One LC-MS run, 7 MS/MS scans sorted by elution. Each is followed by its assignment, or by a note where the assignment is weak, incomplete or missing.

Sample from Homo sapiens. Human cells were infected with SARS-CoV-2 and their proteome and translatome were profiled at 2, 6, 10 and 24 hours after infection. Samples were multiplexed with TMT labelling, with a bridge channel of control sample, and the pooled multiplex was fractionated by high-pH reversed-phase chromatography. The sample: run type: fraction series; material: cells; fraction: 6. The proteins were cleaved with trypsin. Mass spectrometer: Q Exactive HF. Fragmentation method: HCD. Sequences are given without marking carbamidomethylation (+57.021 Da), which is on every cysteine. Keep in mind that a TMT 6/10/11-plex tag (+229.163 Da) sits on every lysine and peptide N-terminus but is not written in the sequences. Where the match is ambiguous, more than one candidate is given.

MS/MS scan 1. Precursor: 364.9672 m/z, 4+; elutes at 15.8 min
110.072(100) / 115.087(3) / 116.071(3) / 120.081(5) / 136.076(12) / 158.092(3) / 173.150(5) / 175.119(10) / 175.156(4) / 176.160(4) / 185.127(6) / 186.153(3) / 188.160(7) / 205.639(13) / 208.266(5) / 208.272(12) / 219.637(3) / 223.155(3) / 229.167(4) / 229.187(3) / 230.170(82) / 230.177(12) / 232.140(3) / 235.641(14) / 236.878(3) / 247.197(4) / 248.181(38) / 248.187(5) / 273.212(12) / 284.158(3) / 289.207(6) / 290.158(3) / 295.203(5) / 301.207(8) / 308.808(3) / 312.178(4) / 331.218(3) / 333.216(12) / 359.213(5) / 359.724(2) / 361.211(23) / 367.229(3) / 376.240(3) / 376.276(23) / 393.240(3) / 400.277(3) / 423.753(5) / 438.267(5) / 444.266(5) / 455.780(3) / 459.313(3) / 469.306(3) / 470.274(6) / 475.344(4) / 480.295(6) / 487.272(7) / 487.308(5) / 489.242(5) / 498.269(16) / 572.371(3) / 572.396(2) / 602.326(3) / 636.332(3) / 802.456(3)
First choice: MHLQEGRK
Match confidence: 0.90
Peak identities: imm(H) at 110.072, cleaved tag at 230.170, y(3)^2 at 295.203, a(1) at 333.216, y(4)^2 at 359.724, b(1) at 361.211, y(1) at 376.276, y(5)^2 at 423.753, a(2) at 470.274, y(6)^2 at 480.295, b(2) at 498.269, y(3)-17 at 572.371

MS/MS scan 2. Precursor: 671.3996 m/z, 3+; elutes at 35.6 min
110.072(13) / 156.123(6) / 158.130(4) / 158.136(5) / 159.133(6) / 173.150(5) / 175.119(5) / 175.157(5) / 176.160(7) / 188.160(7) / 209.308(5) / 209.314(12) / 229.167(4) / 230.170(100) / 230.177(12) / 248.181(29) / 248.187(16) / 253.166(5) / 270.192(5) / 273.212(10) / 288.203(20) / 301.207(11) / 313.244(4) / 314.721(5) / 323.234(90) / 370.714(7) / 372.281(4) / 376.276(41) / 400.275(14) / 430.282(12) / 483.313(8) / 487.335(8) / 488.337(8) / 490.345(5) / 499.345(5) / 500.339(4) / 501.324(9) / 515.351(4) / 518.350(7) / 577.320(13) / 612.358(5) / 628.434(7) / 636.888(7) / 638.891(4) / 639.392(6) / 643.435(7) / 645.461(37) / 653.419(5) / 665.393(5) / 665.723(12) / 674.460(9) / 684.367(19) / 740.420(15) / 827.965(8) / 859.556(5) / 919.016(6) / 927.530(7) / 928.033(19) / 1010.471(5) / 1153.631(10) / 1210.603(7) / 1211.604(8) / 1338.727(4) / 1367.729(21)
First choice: no confident match

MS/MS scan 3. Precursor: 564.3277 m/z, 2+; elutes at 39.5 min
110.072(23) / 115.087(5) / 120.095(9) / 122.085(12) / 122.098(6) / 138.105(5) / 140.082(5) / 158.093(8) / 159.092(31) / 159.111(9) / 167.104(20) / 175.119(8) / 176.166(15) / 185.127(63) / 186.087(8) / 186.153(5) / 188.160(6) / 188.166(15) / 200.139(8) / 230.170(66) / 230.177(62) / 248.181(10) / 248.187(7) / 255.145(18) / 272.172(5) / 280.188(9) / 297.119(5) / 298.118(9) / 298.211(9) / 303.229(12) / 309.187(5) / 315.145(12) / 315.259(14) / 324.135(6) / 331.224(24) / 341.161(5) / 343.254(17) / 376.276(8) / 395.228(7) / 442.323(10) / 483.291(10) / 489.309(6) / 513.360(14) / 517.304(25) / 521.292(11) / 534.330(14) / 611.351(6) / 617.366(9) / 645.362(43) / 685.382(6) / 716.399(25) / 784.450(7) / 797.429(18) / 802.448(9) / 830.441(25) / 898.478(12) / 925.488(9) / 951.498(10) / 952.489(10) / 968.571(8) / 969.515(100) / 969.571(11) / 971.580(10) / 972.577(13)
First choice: no reliable match

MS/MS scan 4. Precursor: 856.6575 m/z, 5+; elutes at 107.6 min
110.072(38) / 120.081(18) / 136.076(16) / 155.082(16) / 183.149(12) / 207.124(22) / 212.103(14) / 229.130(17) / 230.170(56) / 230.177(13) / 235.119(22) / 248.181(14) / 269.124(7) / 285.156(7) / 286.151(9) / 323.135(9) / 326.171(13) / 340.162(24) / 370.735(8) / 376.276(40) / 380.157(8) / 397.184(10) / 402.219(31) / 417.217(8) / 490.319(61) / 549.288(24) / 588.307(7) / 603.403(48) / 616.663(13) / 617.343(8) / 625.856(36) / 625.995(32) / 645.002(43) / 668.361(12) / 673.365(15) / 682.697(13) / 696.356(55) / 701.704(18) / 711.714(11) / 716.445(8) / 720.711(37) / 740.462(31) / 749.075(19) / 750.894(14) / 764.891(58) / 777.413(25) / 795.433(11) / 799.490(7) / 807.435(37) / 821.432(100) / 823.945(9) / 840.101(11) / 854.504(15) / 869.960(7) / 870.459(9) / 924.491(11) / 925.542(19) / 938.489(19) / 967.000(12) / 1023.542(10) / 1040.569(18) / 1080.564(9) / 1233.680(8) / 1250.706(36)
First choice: no peptide assigned

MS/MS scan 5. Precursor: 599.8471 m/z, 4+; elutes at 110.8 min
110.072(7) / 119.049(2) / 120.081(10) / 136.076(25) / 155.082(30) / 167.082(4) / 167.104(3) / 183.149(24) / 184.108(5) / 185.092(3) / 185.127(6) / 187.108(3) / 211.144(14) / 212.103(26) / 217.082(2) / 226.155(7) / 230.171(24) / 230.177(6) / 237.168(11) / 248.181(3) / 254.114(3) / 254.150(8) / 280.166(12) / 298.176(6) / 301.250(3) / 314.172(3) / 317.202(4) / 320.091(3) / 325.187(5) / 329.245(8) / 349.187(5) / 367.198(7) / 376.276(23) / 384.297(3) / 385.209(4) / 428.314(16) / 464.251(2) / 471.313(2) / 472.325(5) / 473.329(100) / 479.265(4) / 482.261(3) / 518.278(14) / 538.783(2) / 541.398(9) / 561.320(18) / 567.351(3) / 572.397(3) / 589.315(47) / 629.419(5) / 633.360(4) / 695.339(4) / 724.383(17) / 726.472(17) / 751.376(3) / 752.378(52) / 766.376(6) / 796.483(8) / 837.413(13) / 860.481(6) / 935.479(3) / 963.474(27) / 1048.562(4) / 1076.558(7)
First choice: no confident match

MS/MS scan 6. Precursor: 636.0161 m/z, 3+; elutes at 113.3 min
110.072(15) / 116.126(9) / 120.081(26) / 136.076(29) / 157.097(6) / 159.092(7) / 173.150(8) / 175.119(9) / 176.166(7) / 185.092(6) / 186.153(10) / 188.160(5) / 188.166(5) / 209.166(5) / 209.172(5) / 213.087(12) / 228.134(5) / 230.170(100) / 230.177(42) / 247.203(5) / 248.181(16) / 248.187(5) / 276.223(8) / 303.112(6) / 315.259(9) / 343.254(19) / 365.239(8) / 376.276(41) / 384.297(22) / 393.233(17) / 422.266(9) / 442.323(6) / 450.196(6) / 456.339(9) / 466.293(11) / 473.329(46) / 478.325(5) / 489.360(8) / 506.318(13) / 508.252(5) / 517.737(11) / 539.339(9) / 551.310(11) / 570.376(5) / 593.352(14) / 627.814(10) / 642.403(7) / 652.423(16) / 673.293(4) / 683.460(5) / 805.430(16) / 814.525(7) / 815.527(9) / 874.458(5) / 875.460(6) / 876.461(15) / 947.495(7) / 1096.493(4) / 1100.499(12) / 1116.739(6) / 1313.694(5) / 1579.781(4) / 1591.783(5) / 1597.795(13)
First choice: no peptide assigned

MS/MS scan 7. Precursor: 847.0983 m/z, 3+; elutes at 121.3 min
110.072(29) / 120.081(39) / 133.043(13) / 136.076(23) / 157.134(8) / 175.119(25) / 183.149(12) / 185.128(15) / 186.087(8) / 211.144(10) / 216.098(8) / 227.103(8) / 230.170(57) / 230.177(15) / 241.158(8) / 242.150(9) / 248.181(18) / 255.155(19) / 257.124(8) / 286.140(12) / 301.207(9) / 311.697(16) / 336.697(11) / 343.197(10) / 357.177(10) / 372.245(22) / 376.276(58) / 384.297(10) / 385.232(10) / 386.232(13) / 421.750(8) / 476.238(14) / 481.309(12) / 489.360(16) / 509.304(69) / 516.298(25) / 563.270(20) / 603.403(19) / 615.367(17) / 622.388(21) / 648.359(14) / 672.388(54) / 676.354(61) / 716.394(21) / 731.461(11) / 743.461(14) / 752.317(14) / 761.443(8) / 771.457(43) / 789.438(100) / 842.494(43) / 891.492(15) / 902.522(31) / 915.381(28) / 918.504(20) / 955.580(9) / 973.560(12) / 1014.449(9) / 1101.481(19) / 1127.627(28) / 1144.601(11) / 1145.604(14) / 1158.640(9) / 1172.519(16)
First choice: unassigned